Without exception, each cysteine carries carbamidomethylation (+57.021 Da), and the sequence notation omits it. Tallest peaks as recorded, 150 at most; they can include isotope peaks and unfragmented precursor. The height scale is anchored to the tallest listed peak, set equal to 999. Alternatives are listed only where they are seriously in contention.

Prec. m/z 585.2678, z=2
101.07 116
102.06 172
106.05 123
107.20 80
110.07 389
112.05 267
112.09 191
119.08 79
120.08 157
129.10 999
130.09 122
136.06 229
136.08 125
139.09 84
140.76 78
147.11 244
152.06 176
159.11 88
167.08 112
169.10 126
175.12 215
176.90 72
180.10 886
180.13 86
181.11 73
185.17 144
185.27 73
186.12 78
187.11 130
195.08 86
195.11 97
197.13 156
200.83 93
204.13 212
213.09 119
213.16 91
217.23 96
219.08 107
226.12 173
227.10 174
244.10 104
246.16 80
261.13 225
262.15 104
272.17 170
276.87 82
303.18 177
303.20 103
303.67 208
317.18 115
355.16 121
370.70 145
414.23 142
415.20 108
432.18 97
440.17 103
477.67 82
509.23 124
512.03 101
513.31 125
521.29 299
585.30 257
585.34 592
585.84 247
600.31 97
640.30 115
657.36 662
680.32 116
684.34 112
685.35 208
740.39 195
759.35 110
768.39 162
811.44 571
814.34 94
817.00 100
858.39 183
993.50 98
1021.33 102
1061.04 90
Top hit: IM(+15.99)AT(+79.97)PEQVGK
Certainty: 99%
Also possible: none close
PTMs: oxidation on M2 and phosphorylation on T4
Explained intensity: 32%
Source protein: X-ray repair cross-complementing protein 6 (XRCC6, P12956)
Location: 452-461
Neutral mass: 1168.521 Da
Matched peaks: 147.11 [y1], 204.13 [y2], 303.20 [y3], 657.36 [y6], 261.13 [b2], 129.10 [y1-H2O], 130.09 [y1-NH3], 186.12 [y2-H2O], 187.11 [y2-NH3], 414.23 [y4-NH3], 740.39 [y7-H3PO4], 370.70 [y7-H3PO4++], 811.44 [y8-H3PO4], 197.13 [b2-CH4SO], 415.20 [b4-H3PO4], 355.16 [internal PEQ], 101.07 [immonium Q], 102.06 [immonium E]

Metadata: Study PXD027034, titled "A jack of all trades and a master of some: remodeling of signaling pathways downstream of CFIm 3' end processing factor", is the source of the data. The sample was obtained from Homo sapiens. Urea lysis, reduction and alkylation, Lys-C/trypsin digestion, C18 desalting, TMT 6-plex labelling, IMAC phosphopeptide enrichment; nano-LC C18 90 min gradient, Q Exactive HF, top-10 data-dependent acquisition. Acquisition instrument: Q Exactive HF.